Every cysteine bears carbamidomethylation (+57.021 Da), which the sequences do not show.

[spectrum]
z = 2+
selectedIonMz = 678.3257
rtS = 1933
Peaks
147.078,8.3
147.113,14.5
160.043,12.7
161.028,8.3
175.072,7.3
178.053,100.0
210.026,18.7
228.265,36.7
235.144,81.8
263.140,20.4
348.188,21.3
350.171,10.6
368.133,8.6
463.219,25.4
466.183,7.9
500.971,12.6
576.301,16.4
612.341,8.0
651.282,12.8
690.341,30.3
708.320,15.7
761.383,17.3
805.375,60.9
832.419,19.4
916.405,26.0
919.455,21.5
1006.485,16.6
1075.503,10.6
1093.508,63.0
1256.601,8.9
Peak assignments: y1 +K 147.113; y4 +GSG 348.188; y5 +D 463.219; y6 +I 576.301; y7 +N 690.341; y8 +A 761.383; y9 +A 832.419; y10 +S 919.455; y11 +S 1006.485; y12 +S 1093.508; b2 +VY 263.140; b3 +S 350.171; y12-H2O 1075.503; a2 235.144; internal SS-CO 147.078; internal SS 175.072
Best match: VYSSSAANIDGSGK, probability 99%
Molecular formula: C56H90N16O23
Precursor mass error: +0.3 ppm
Explained intensity: 53%
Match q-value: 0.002
Measured neutral mass: 1354.637 Da
Cleavage: one end was not made by the enzyme

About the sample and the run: organism=Temnothorax nylanderi. Proteins were digested with trypsin. The peptide ions were fragmented by HCD; the mass spectrometer was Q Exactive HF.